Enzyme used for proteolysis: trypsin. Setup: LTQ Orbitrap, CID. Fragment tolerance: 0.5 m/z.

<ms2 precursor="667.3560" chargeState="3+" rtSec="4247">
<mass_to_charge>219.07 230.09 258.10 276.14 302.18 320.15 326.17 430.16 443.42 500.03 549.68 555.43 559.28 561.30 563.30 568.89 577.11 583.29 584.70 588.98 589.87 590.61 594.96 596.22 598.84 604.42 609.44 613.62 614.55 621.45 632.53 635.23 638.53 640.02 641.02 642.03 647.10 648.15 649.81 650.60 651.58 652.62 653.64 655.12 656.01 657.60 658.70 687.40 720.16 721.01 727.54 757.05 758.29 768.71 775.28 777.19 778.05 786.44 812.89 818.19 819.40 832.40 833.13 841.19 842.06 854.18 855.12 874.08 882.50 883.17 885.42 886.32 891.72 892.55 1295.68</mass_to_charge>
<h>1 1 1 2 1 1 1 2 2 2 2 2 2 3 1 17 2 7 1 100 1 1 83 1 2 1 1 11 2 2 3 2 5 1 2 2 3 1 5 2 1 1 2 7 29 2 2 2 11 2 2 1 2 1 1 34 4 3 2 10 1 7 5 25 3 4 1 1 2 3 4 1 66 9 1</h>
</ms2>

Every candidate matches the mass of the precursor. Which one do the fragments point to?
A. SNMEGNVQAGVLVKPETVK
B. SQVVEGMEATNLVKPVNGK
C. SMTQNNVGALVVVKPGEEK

Select C (SMTQNNVGALVVVKPGEEK).

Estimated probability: 99%
Interpreted peaks: y2 (276.14) | y5 (559.28) | y16(3+) (561.30) | y17-18(3+) (588.98) | y17(3+) (594.96) | y12(2+) (613.62) | y18(3+) (638.53) | b13(2+) (657.60) | y14(2+) (720.16) | y15(2+) (777.19) | y7 (786.44) | b8 (832.40) | y16(2+) (841.19) | b17-18(2+) (854.18) | y17(2+) (891.72)